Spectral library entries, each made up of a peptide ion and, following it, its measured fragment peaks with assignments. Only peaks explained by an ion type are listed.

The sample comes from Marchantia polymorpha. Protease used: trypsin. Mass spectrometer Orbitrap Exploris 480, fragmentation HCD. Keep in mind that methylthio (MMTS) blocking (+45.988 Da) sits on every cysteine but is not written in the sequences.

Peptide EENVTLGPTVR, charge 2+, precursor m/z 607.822
956.551(21) [y9] 939.527(3) [y9-NH3] 842.508(17) [y8] 743.440(100) [y7] 726.409(2) [y7-NH3] 725.428(2) [y7-H2O]
642.392(42) [y6] 555.241(6) [b5-H2O] 529.308(62) [y5] 512.282(6) [y5-NH3] 472.287(13) [y4] 472.204(3) [b4]
455.260(3) [y4-NH3] 454.193(4) [b4-H2O] 444.209(3) [a4] 373.135(15) [b3] 355.124(34) [b3-H2O] 315.166(2) [internal-NVT]
297.155(5) [internal-NVT-H2O] 272.160(3) [internal-TLG] 259.092(14) [b2] 244.092(4) [internal-EN] 241.082(20) [b2-H2O] 231.097(14) [a2]
226.082(2) [internal-EN-H2O] 214.118(4) [internal-NV] 201.123(8) [internal-VT] 186.123(12) [internal-NV-CO] 175.119(12) [y1] 173.128(3) [internal-VT-CO]
How sure: confident

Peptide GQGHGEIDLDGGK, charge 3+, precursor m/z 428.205
903.439(18) [y9] 794.342(22) [b8] 777.317(10) [b8-NH3] 717.377(10) [y7] 679.315(8) [b7] 604.292(59) [y6]
586.280(8) [y6-H2O] 566.230(34) [b6] 549.264(7) [y11^2] 549.205(15) [b6-NH3] 538.236(7) [a6] 489.265(40) [y5]
437.188(6) [b5] 381.150(9) [internal-GHGE] 380.169(7) [b4] 376.182(80) [y4] 363.140(10) [b4-NH3] 358.171(6) [y4-H2O]
261.155(100) [y3] 252.109(10) [internal-GHG] 229.118(13) [internal-ID] 204.134(25) [y2] 201.123(26) [internal-ID-CO] 195.087(33) [internal-GH]
187.071(9) [internal-GE] 186.123(11) [y2-H2O] 186.087(13) [b2] 169.060(18) [b2-NH3] 167.092(15) [internal-GH-CO] 159.077(7) [internal-GE-CO]
147.112(44) [y1] 130.086(20) [y1-NH3] 129.102(50) [y1-H2O]
How sure: confident

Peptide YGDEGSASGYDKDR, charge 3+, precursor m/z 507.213
1055.474(8) [y10] 998.453(8) [y9] 911.422(14) [y8] 840.381(20) [y7] 753.351(15) [y6] 696.329(6) [y5]
583.757(5) [y11-H2O^2] 533.268(12) [y4] 528.240(8) [y10^2] 515.256(6) [y4-H2O] 420.695(7) [y7^2] 418.240(21) [y3]
221.092(6) [b2] 193.097(8) [a2] 175.118(19) [y1] 136.075(100) [immonium Y]
How sure: confident